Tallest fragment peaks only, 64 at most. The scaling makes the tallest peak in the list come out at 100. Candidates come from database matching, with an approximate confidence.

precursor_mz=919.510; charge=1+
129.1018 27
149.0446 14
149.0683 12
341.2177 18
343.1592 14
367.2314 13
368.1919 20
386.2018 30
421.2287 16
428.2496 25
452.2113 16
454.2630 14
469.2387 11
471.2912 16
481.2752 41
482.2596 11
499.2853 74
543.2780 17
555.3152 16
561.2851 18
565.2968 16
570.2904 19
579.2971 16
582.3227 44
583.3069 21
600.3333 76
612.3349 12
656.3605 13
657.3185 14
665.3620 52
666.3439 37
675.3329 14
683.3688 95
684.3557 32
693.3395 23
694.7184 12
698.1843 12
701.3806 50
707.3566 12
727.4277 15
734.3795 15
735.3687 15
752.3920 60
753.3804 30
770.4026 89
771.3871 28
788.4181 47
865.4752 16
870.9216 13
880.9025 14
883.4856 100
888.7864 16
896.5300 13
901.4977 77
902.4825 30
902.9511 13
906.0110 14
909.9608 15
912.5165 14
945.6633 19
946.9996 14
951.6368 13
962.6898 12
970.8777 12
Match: LLNSATTSL
ID confidence: secure
PTMs: none
Molecular formula: C39H70N10O15
Calculated mass: 918.5022 Da
Cleavages seen: 7 of 8
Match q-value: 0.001
Protein: T-complex protein 1 subunit delta (CCT4, P50991)
Location: 163-171
Identified fragments: b7-H2O (683.3688) | b8-H2O (770.4026) | prec-H2O (901.4977) | b6 (600.3333) | b5 (499.2853) | b7 (701.3806) | b8 (788.4181) | b6-H2O (582.3227) | b5-H2O (481.2752) | b7-NH3 (684.3557) | prec-NH3 (902.4825) | LNSA internal (386.2018) | b8-NH3 (771.3871) | b4 (428.2496) | y7 (693.3395) | b6-NH3 (583.3069) | y6-H2O (561.2851) | b3 (341.2177) | y6 (579.2971) | a5 (471.2912) | y4 (421.2287) | y7-H2O (675.3329) | b5-NH3 (482.2596)

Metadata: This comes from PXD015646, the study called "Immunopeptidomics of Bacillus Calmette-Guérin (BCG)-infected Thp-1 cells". Sample conditions: organism: Homo sapiens infected with Mycobacterium bovis BCG; strain: THP-1; material: macrophage-like cells (PMA-differentiated); treatment: infection with BCG-GFP; extract: HLA class I-bound peptides (W6/32 immunoprecipitation); fraction: pooled even HPLC fractions. Data were acquired on peptides that had not been treated with a protease. Source instrument: Orbitrap Fusion Lumos.